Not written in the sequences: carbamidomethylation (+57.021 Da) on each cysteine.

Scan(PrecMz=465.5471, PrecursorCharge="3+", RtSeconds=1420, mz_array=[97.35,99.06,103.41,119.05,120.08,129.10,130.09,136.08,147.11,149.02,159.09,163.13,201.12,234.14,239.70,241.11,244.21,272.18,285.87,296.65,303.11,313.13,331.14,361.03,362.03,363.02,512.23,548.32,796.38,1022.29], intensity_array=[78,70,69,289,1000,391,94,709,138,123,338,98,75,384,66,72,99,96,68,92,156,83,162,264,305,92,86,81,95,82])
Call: GSWLYFEYDSK
Probability: 0.90
Could also be: none in contention
Mods: none; Elemental formula: C67H87N13O20; Explained intensity: 59%; Cleavages seen: 4 of 10; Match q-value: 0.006; From protein: Bifunctional DNA-directed RNA polymerase subunit beta-beta' (rpoBC, O25806); Residues: 183-193; Taxon: Helicobacter pylori; Observed mass: 1393.619 Da; Stretches of unproven order: G1-W3, L4-E7, Y8-D9
Peak assignments:
  120.08 immonium F
  129.10 y1-H2O
  130.09 y1-NH3
  136.08 immonium Y
  147.11 y1
  159.09 immonium W
  234.14 y2
  313.13 b3-H2O
  331.14 b3
  512.23 y4

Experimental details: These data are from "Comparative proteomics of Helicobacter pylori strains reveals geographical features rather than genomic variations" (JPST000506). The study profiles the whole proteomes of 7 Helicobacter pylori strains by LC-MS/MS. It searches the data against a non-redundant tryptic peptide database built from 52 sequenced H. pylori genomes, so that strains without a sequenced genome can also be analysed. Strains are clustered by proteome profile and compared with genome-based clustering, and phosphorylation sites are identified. The sample: organism: Helicobacter pylori. The protease here was trypsin.